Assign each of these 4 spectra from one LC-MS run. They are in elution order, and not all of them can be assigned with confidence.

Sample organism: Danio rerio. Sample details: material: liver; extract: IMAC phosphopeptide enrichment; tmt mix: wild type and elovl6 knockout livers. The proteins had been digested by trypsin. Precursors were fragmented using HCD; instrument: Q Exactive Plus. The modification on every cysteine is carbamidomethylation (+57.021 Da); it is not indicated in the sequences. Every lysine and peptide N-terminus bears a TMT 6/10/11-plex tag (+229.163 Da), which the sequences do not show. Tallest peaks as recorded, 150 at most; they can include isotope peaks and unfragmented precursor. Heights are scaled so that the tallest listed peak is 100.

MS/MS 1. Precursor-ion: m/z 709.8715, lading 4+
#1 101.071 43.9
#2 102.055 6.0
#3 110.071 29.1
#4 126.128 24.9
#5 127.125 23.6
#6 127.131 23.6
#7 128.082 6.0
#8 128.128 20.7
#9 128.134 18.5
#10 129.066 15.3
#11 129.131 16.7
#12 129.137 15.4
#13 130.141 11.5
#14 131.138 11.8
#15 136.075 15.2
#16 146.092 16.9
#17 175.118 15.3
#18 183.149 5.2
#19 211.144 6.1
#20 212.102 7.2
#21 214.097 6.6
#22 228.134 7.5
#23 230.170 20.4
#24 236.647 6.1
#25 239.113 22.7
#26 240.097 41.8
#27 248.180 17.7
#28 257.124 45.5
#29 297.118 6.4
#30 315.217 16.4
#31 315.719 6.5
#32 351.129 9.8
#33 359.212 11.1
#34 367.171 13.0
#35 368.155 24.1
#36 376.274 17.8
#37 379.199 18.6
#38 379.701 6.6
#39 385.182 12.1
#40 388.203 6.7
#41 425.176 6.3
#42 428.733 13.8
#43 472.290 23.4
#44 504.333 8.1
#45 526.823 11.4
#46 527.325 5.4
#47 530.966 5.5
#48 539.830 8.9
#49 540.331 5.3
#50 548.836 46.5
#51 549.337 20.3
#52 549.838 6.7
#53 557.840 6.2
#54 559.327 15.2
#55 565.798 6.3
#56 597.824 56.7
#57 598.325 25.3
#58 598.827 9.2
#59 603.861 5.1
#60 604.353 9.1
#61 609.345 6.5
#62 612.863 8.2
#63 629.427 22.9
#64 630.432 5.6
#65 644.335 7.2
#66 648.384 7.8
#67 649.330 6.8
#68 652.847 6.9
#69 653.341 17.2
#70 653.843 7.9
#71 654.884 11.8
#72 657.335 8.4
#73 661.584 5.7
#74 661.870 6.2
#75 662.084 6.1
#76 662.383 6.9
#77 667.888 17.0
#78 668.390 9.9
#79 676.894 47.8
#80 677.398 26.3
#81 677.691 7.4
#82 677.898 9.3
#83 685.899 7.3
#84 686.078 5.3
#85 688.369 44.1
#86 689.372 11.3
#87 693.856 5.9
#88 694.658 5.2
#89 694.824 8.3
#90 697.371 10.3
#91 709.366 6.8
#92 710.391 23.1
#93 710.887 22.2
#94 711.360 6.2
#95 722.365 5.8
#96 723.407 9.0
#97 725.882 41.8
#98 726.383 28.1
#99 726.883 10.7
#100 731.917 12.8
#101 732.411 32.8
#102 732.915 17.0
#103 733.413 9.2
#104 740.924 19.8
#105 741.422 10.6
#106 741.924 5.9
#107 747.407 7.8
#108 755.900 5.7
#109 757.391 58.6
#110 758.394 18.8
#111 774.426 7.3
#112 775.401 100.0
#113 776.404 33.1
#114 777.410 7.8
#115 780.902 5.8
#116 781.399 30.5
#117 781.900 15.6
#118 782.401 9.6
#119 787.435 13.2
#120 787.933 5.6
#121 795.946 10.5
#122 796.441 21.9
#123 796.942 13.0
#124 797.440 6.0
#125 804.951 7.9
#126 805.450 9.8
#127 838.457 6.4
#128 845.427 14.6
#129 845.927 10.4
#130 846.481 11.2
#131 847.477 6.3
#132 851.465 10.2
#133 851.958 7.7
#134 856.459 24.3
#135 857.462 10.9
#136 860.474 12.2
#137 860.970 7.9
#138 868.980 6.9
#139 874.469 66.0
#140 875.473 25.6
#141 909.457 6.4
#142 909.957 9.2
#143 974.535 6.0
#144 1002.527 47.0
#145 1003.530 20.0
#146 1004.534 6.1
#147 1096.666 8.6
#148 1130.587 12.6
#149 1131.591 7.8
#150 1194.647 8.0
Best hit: ELSESVQQQQGAQPSLTS(+79.97)PKR [medium] / ELSESVQQQQGAQPS(+79.97)LTSPKR [very low] / ELSESVQQQQGAQPSLT(+79.97)SPKR [very low]
Protein: MYND-type zinc finger-containing chromatin reader ZMYND8 isoform X1 (zmynd8, A0AB32U2N5) | Species: Danio rerio
Fragment matches for the leading candidate: Imm-Q (101.071), Imm-E (102.055), reporter (126.128), reporter (127.125), reporter (127.131), reporter (128.128), reporter (128.134), int. GA (129.066), reporter (129.131), reporter (129.137), reporter (130.141), reporter (131.138), y1 (175.118), int. VQ (228.134), cleaved tag (230.170), int. QQ (257.124), y3++ (315.217), y3++ isotope (315.719), b1 (359.212), int. QQQ (385.182), y8-H3PO4++ (548.836), y8-H3PO4++ isotope (549.337), y8-H3PO4++ 2nd isotope (549.838), b3 (559.327), y8++ (597.824), y8++ isotope (598.325), y8++ 2nd isotope (598.827), y9-H3PO4++ (612.863), y3 (629.427), y3 isotope (630.432), y10-H3PO4++ (648.384), y9-H2O++ (652.847), y9-NH3++ (653.341), y9-NH3++ isotope (653.843), y11-H3PO4++ (676.894), y11-H3PO4++ isotope (677.398), y11-H3PO4++ 2nd isotope (677.898), b4 (688.369), b4 isotope (689.372), y10++ (697.371), y11++ (725.882), y11++ isotope (726.383), y11++ 2nd isotope (726.883), y12-H3PO4++ (740.924), y12-H3PO4++ isotope (741.422), y12-H3PO4++ 2nd isotope (741.924), a5 (747.407), b5-H2O (757.391), b5-H2O isotope (758.394), b5 (775.401), b5 isotope (776.404), b5 2nd isotope (777.410), y12-H2O++ (780.902), y12-NH3++ (781.399), y12-NH3++ isotope (781.900), y12-NH3++ 2nd isotope (782.401), y13-H3PO4++ (804.951), y13-H3PO4++ isotope (805.450), y13-NH3++ (845.427), y13-NH3++ isotope (845.927), b6-H2O (856.459), b6-H2O isotope (857.462), y14-H3PO4++ (868.980), b6 (874.469), b6 isotope (875.473), y14-NH3++ (909.457), y14-NH3++ isotope (909.957), a7 (974.535), b7 (1002.527), b7 isotope (1003.530), b7 2nd isotope (1004.534), y8-H3PO4 (1096.666), b8 (1130.587), b8 isotope (1131.591), y8 (1194.647)

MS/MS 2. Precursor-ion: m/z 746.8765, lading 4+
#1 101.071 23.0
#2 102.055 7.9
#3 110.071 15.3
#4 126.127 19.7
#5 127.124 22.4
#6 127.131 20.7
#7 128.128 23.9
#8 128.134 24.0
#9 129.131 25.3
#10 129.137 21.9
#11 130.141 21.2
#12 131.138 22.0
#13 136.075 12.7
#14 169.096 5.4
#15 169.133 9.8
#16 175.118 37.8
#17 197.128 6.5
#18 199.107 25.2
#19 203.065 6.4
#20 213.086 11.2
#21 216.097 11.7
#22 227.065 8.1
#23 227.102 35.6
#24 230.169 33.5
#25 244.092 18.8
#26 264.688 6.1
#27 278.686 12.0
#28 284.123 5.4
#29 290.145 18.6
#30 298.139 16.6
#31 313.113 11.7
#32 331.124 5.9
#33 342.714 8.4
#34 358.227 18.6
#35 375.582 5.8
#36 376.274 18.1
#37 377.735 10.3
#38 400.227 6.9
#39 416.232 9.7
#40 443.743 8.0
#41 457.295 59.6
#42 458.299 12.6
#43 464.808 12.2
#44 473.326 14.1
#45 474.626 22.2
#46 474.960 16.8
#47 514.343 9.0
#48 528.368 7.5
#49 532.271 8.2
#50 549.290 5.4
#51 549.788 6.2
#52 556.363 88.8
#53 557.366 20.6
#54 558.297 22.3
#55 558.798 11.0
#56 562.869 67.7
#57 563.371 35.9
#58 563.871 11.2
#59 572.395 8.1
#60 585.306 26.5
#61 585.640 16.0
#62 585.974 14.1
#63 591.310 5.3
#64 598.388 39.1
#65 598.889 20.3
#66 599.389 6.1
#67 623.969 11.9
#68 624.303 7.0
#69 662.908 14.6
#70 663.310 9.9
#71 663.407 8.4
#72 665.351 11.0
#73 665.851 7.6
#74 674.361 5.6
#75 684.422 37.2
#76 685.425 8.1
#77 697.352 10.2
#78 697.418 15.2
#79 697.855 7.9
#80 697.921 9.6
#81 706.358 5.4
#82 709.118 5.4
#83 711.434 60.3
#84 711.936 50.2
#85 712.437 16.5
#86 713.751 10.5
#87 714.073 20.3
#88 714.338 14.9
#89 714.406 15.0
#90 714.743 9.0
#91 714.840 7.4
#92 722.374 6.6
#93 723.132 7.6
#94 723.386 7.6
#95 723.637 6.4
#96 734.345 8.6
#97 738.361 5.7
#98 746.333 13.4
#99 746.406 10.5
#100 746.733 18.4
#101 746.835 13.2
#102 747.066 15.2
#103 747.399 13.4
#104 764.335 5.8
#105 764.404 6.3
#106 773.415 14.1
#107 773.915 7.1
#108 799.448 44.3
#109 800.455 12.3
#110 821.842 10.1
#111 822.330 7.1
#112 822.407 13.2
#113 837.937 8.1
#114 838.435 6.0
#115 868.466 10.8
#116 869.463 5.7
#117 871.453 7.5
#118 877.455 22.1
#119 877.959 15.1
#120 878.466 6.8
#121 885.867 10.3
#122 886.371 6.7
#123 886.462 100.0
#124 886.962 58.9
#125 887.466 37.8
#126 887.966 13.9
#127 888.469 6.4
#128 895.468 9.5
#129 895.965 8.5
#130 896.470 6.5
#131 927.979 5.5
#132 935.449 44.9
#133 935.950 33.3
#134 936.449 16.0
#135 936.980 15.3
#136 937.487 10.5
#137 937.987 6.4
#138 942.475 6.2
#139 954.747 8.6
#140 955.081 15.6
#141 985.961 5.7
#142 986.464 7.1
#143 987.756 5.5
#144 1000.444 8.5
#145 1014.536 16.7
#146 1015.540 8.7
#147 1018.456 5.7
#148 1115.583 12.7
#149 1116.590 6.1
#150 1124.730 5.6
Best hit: QVVQDSQTPEGLKSS(+79.97)QAMLEDR [low] / QVVQDSQTPEGLKS(+79.97)SQAMLEDR [low]
Protein: IQ motif-containing GTPase-activating protein 2 (iqgap2, A2CE93) | Species: Danio rerio
Fragment matches for the leading candidate: Imm-Q (101.071), Imm-E (102.055), reporter (126.127), reporter (127.124), reporter (127.131), reporter (128.128), reporter (128.134), reporter (129.131), reporter (129.137), reporter (130.141), reporter (131.138), y1 (175.118), cleaved tag (230.169), int. PEG (284.123), y2 (290.145), int. QDS-H2O (313.113), int. QDS (331.124), b1 (358.227), b2 (457.295), b2 isotope (458.299), a3 (528.368), y4 (532.271), b3 (556.363), b3 isotope (557.366), y14+++ (623.969), y14+++ isotope (624.303), y5 (663.310), b4 (684.422), b4 isotope (685.425), prec-H3PO4++++ (722.374), y6 (734.345), y12-H3PO4++ (773.415), y12-H3PO4++ isotope (773.915), b5 (799.448), b5 isotope (800.455), y12++ (822.407), y13-H3PO4++ (837.937), y13-H3PO4++ isotope (838.435), b6-H2O (868.466), b6-H2O isotope (869.463), y14-H3PO4++ (886.462), y14-H3PO4++ isotope (886.962), y14-H3PO4++ 2nd isotope (887.466), y14-H3PO4++ 3rd isotope (887.966), y14++ (935.449), y14++ isotope (935.950), y14++ 2nd isotope (936.449), y15-H3PO4++ (936.980), y15-H3PO4++ isotope (937.487), y15-H3PO4++ 2nd isotope (937.987), b7 (1014.536), b7 isotope (1015.540), y9-H3PO4 (1018.456), b8 (1115.583), b8 isotope (1116.590)

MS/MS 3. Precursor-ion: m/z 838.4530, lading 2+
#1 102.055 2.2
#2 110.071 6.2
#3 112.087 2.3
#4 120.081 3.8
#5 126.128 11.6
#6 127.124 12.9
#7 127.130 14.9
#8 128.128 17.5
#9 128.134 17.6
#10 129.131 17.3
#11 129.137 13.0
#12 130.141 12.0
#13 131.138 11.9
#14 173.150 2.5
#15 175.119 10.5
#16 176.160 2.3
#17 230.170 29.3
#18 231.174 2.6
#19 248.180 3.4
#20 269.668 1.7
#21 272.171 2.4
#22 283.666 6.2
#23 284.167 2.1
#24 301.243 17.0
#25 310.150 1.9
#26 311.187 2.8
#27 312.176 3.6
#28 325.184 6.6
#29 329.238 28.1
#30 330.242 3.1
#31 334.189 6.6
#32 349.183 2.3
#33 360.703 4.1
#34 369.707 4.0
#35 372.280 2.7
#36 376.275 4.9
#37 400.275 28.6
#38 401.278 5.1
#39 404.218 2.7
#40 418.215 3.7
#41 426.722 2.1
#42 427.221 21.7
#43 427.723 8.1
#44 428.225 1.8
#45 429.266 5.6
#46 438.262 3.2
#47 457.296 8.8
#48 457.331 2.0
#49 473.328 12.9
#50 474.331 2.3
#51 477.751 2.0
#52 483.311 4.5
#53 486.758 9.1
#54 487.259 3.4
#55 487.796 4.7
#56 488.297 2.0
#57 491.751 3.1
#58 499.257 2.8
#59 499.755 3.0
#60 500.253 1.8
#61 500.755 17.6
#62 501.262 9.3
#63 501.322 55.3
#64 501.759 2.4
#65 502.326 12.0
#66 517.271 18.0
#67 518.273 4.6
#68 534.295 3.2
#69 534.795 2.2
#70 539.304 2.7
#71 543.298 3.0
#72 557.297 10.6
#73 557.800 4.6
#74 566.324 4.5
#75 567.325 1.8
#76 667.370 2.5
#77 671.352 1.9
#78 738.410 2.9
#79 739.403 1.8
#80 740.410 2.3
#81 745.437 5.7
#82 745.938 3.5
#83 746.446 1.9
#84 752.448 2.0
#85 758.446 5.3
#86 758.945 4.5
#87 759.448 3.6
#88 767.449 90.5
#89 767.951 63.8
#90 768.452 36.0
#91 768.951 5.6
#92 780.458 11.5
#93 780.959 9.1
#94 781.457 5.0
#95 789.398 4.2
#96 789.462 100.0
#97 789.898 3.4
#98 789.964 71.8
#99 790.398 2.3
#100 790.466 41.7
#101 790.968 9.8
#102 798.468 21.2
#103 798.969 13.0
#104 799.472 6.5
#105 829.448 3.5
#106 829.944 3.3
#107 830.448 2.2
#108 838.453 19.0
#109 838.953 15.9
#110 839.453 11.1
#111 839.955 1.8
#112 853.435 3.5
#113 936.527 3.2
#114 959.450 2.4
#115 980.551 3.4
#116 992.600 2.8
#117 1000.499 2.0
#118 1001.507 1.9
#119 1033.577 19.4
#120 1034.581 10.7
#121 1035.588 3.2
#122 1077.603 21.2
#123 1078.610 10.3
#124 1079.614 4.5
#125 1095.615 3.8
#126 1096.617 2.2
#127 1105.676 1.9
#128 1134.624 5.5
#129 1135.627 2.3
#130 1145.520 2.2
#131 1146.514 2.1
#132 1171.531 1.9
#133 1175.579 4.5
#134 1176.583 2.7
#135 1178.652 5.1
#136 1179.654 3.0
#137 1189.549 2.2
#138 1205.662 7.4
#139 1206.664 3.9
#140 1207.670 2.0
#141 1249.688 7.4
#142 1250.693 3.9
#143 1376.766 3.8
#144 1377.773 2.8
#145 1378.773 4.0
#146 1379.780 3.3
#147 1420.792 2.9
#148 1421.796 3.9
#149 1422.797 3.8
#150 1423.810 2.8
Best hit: VATPPPTVLQT(+79.97)SR [low] / VATPPPTVLQTS(+79.97)R [low]
Protein: Si:ch211-191a24.3 isoform X1 (tns3.2, A0AB32TFI3) | Species: Danio rerio
Fragment matches for the leading candidate: Imm-R-NH3 (112.087), reporter (126.128), reporter (127.124), reporter (127.130), reporter (128.128), reporter (128.134), reporter (129.131), reporter (129.137), reporter (130.141), reporter (131.138), y1 (175.119), cleaved tag (230.170), cleaved tag isotope (231.174), a1 (301.243), b1 (329.238), b1 isotope (330.242), a2 (372.280), b2 (400.275), b2 isotope (401.278), a3 (473.328), a3 isotope (474.331), b3-H2O (483.311), b3 (501.322), b3 isotope (502.326), y10-H3PO4++ (539.304), prec-H3PO4++ (789.462), prec-H3PO4++ isotope (789.964), prec-H3PO4++ 2nd isotope (790.466), prec-H3PO4++ 3rd isotope (790.968), prec-H2O++ (829.448), prec-H2O++ isotope (829.944), prec-H2O++ 2nd isotope (830.448), prec++ (838.453), prec++ isotope (838.953), prec++ 2nd isotope (839.453), prec++ 3rd isotope (839.955), y9-H3PO4 (980.551), b8 (992.600), y10-H3PO4 (1077.603), y10-H3PO4 isotope (1078.610), y10-H3PO4 2nd isotope (1079.614), b9 (1105.676), y10 (1175.579), y10 isotope (1176.583), y11-H3PO4 (1178.652), y11-H3PO4 isotope (1179.654), y12-H3PO4 (1249.688), y12-H3PO4 isotope (1250.693)

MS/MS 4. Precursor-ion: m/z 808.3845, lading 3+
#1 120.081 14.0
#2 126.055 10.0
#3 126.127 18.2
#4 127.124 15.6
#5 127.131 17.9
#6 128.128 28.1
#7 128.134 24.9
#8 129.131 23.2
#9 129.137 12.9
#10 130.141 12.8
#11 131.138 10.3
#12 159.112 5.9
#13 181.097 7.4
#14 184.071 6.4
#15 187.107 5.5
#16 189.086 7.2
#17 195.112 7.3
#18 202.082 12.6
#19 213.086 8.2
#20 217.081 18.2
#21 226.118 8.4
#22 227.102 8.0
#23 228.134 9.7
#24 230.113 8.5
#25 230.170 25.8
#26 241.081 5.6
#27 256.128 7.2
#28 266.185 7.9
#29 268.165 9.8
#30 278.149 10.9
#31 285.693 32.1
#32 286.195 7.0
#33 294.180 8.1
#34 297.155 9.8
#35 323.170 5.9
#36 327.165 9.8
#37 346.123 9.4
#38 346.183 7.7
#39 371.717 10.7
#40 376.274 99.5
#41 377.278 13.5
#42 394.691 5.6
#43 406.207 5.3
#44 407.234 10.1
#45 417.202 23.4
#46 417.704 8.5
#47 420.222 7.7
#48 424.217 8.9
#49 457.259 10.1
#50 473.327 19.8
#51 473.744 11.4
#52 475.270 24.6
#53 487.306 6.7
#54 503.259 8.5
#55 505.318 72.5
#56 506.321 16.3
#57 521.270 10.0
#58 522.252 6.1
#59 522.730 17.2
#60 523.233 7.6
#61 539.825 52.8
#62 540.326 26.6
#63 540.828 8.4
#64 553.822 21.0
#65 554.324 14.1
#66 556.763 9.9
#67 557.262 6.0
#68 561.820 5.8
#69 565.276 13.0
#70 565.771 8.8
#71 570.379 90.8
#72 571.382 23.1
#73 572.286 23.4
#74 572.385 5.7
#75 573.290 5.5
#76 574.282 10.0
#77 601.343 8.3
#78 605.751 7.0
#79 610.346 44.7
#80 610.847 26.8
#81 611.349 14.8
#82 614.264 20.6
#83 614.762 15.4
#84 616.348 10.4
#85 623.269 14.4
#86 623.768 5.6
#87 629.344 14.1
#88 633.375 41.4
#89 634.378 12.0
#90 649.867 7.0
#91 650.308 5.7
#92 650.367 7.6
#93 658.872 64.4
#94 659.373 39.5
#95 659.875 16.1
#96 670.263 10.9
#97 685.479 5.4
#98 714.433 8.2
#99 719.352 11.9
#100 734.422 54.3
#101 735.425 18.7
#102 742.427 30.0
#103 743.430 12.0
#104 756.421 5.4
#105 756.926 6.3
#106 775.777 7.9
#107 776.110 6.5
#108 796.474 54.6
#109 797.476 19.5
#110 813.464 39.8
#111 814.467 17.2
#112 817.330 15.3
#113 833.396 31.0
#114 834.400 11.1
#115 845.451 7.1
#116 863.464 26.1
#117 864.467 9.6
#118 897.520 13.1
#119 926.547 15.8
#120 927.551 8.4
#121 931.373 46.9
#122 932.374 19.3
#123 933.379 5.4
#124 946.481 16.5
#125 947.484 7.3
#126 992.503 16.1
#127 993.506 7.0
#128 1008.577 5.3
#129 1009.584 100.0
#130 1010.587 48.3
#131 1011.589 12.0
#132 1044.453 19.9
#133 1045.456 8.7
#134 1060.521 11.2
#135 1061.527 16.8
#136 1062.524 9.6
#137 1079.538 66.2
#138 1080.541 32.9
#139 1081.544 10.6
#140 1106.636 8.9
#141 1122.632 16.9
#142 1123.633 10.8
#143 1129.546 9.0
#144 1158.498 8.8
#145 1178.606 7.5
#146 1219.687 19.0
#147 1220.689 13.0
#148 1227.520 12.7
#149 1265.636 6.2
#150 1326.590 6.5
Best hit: SAS(+79.97)DFNLNSVSEETQEK [fairly high] / S(+79.97)ASDFNLNSVSEETQEK [very low]
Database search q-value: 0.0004 | Protein: Palmdelphin isoform X1 (palmdb, A0A8M2B9Y0) | Species: Danio rerio | Residues the ladder does not order: S1-D4
Fragment matches for the leading candidate: Imm-F (120.081), reporter (126.127), reporter (127.124), reporter (127.131), reporter (128.128), reporter (128.134), reporter (129.131), reporter (129.137), reporter (130.141), reporter (131.138), cleaved tag (230.170), int. SEE (346.123), y1 (376.274), y1 isotope (377.278), b3-H3PO4 (457.259), y2-H2O (487.306), y2 (505.318), y2 isotope (506.321), b4-H3PO4 (572.286), b4-H3PO4 isotope (573.290), y3-NH3 (616.348), y3 (633.375), y3 isotope (634.378), b4 (670.263), b5-H3PO4 (719.352), y4 (734.422), y4 isotope (735.425), b5 (817.330), b6-H3PO4 (833.396), b6-H3PO4 isotope (834.400), y5-H2O (845.451), y5 (863.464), y5 isotope (864.467), b6 (931.373), b6 isotope (932.374), b6 2nd isotope (933.379), b7-H3PO4 (946.481), b7-H3PO4 isotope (947.484), y6 (992.503), y6 isotope (993.506), b7 (1044.453), b7 isotope (1045.456), b8-H3PO4 (1060.521), y7-H2O (1061.527), y7-H2O isotope (1062.524), y7 (1079.538), y7 isotope (1080.541), y7 2nd isotope (1081.544), b8 (1158.498), y8 (1178.606), b9-H2O (1227.520), y9 (1265.636), b10-H2O (1326.590)